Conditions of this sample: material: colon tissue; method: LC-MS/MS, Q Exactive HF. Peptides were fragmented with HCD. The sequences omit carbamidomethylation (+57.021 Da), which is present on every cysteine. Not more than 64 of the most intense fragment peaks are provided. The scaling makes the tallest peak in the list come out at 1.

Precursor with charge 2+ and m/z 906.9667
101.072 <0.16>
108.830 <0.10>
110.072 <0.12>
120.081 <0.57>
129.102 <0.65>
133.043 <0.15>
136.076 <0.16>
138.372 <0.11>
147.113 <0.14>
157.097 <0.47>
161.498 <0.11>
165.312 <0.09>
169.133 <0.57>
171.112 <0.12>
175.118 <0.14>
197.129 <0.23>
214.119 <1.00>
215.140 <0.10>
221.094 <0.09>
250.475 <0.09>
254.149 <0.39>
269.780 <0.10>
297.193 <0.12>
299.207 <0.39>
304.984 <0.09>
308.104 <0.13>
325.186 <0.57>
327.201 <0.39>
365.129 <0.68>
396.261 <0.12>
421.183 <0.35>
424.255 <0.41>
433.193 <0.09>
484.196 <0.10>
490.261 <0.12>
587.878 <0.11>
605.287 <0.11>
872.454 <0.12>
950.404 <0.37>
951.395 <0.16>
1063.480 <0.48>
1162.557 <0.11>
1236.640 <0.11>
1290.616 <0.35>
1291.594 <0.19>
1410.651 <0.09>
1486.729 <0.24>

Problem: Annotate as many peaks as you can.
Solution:
147.113  y1+
490.261  y5+
605.287  y6+
950.404  y9+
1063.480  y10+
1162.557  y11+
1290.616  y13+
1486.729  y15+
157.097  b1+
214.119  b2+
327.201  b3+
424.255  b4+
129.102  a1+
299.207  a3+
396.261  a4+
169.133  int PV-CO
171.112  int GL
197.129  int PV
254.149  int PVG
325.186  int PVGA
133.043  imm C(cam)

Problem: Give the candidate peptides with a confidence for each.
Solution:
  [+43.0058]-LGLPVGAVINCADNTGAK, probability 99%

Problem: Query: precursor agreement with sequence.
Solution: The theoretical m/z is 906.9673, which gives an error of -0.6 ppm.

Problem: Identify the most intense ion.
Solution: What appears at m/z 214.119 is b2+, namely the first 2 residues (LG), charge 1+.